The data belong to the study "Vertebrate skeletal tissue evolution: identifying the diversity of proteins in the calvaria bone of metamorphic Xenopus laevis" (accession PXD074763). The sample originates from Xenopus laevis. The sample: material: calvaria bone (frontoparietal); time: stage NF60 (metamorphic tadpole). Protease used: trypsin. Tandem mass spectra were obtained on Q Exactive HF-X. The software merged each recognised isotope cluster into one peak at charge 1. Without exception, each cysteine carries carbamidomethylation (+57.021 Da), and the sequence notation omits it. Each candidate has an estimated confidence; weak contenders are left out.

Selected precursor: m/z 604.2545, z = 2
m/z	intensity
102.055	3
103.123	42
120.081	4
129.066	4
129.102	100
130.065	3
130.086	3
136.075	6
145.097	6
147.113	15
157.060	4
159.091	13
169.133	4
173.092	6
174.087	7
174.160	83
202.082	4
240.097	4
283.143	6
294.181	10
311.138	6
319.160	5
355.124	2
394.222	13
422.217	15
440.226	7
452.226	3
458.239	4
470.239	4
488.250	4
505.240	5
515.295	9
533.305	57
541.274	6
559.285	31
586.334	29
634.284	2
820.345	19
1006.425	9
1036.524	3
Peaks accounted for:
129.102	y1-H2O
820.345	y7
147.113	y1
159.091	W immonium
1006.425	y8
174.087	a2
505.240	y4
319.160	y3
202.082	b2
130.086	y1-NH3
102.055	E immonium
634.284	y5
Putative peptide: NSWGEEWGDK (confidence 0.90)
Elemental formula: C53H70N14O19
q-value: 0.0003
Observed mass: 1206.494 Da
Order taken from the database: N1-S2, G4-E5, G8-D9